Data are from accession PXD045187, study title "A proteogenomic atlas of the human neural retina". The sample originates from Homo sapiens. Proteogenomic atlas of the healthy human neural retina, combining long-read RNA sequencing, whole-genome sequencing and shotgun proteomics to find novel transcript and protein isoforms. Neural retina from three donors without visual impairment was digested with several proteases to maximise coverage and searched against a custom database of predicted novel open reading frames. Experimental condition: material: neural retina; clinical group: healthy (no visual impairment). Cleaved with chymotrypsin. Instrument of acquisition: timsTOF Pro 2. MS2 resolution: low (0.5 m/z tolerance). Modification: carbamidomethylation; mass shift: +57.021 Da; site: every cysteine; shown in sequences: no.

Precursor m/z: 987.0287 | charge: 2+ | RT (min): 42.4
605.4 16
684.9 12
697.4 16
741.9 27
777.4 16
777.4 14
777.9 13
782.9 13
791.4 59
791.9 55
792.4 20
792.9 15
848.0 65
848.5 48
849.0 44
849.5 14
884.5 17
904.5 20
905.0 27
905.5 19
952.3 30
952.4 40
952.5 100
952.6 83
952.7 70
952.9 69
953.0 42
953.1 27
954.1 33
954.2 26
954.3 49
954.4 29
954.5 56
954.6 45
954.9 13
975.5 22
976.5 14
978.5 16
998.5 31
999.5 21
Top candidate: LLTADDRVNPCIGGVILF
Reliability: probable
Other contenders: none
Molecular formula: C88H145N23O26S
Calculated mass: 1972.0452 Da
Matched intensity: 9%
Backbone bonds with an ion: 3 of 17
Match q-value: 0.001
Protein's organism: Homo sapiens
Precursor neutral mass: 1972.043 Da
Residues the ladder does not order: L1-V8, P10-I12, G13-F18
Peak labels:
b9	998.5
y9	975.5
b9+i	999.5
b8	884.5
y6	605.4
y9+i	976.5